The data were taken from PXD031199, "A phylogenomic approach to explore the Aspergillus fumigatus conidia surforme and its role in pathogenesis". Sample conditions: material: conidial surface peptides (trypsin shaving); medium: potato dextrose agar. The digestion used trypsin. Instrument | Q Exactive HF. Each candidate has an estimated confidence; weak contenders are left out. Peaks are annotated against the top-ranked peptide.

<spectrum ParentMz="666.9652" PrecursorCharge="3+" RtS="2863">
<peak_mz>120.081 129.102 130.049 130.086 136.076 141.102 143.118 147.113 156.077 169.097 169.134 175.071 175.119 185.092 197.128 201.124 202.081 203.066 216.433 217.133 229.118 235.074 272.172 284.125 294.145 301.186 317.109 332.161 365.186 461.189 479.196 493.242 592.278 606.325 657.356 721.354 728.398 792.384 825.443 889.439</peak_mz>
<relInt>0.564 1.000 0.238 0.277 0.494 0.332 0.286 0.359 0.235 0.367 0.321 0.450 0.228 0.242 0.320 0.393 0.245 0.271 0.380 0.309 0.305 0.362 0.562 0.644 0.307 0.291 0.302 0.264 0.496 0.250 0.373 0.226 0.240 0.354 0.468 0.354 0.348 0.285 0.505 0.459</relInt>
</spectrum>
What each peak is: 147.113 -> y1 +K; 294.145 -> y2 +M[Oxidation]; 365.186 -> y3 +A; 493.242 -> y4 +Q; 606.325 -> y5 +I; 721.354 -> y6 +D; 792.384 -> y7 +A; 889.439 -> y8 +P; 203.066 -> b2 +DS; 129.102 -> y1-H2O; 130.086 -> y1-NH3; 301.186 -> y3-CH4SO; 657.356 -> y6-CH4SO; 825.443 -> y8-CH4SO; 175.071 -> a2; 284.125 -> int(DPA); 317.109 -> int(SND); 332.161 -> int(SPF); 479.196 -> int(PFSM[Oxidation]); 592.278 -> int(PFSM[Oxidation]I); 120.081 -> imm F
Candidates, best first: {"DSPFSM[Oxidation]ISNDPADIQAM[Oxidation]K": 0.99}
Modified residues: oxidation on M6 and oxidation on M17
Molecular formula: C83H131N21O32S2
Mass error: +1.4 ppm
Share of listed intensity explained: 58%
Observed mass: 1997.874 Da
Stretches of unproven order: D1-S2, P3-D10